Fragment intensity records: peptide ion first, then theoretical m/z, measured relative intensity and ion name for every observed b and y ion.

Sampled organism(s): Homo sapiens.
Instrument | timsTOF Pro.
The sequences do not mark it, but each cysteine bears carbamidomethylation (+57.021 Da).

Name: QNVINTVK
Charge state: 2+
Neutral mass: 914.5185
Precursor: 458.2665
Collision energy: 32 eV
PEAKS
1) 246.181 / 79 y(2)
2) 342.177 / 100 b(3)
3) 347.229 / 74 y(3)
4) 461.272 / 70 y(4)
5) 574.356 / 51 y(5)
6) 673.424 / 68 y(6)
7) 787.467 / 90 y(7)

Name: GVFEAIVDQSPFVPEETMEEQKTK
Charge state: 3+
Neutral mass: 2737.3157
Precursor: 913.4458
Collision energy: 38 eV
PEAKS
1) 304.166 / 61 b(3)
2) 433.208 / 56 b(4)
3) 504.245 / 82 b(5)
4) 504.314 / 35 y(4)
5) 617.329 / 100 b(6)
6) 675.316 / 25 y(11)++
7) 716.398 / 30 b(7)
8) 798.385 / 58 y(13)++
9) 846.911 / 74 y(14)++
10) 890.427 / 58 y(15)++
11) 893.440 / 32 y(7)
12) 954.456 / 30 y(16)++
13) 959.483 / 13 b(9)
14) 1011.970 / 90 y(17)++
15) 1046.515 / 44 b(10)
16) 1061.504 / 65 y(18)++
17) 1118.046 / 63 y(19)++
18) 1123.530 / 39 y(9)
19) 1153.565 / 58 y(20)++
20) 1218.086 / 83 y(21)++
21) 1290.636 / 32 b(12)
22) 1349.625 / 18 y(11)

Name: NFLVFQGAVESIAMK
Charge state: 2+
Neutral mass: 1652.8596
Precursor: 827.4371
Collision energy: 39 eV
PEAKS
1) 262.119 / 90 b(2)
2) 375.203 / 100 b(3)
3) 474.271 / 72 b(4)
4) 621.340 / 54 b(5)
5) 678.349 / 54 y(6)
6) 749.398 / 28 b(6)
7) 777.417 / 39 y(7)
8) 848.455 / 54 y(8)
9) 905.476 / 52 y(9)
10) 976.525 / 26 b(9)
11) 1033.535 / 28 y(10)
12) 1180.603 / 45 y(11)
13) 1279.672 / 40 y(12)
14) 1376.721 / 19 b(13)
15) 1392.755 / 6 y(13)

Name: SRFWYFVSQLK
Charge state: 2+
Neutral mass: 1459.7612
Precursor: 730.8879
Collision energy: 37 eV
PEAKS
1) 260.197 / 86 y(2)
2) 388.255 / 51 y(3)
3) 391.209 / 100 b(3)
4) 475.287 / 67 y(4)
5) 574.356 / 56 y(5)
6) 577.288 / 68 b(4)
7) 721.424 / 61 y(6)
8) 740.352 / 55 b(5)
9) 884.488 / 82 y(7)
10) 887.420 / 51 b(6)
11) 986.488 / 71 b(7)
12) 1070.567 / 33 y(8)
13) 1073.520 / 31 b(8)
14) 1201.579 / 37 b(9)
15) 1217.635 / 65 y(9)
16) 1314.663 / 47 b(10)